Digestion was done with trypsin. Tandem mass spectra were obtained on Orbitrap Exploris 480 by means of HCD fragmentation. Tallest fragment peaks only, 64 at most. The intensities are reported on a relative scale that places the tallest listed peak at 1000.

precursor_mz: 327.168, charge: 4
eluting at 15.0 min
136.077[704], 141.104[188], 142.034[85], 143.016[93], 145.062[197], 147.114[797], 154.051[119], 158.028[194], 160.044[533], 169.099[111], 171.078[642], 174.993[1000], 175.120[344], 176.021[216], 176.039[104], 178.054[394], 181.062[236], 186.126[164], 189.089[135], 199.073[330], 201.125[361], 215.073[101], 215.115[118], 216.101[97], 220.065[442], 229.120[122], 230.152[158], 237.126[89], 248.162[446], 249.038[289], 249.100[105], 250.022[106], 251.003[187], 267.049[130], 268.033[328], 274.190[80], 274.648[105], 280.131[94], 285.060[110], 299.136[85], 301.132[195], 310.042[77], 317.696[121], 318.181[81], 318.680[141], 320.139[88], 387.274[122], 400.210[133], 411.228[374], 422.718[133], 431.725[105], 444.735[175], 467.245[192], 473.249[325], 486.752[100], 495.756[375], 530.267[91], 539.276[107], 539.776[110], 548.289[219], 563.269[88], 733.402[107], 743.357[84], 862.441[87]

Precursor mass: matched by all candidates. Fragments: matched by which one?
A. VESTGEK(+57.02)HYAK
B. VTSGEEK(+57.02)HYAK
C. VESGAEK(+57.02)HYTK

C fits best.

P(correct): 0.90
Fragment assignments: imm(Y) (136.077), y1 (147.114), a2 (201.125), SGA internal (216.101), b2 (229.120), y2-H2O (230.152), y2 (248.162), y4^2+ (274.648), y3 (411.228), y6-H2O^2+ (422.718), y6^2+ (431.725), y7^2+ (467.245), y8-H2O^2+ (486.752), y8^2+ (495.756), y4-H2O (530.267), y9^2+ (539.276), y9^2+ isotope (539.776), y4 (548.289), y5 (733.402), y6 (862.441)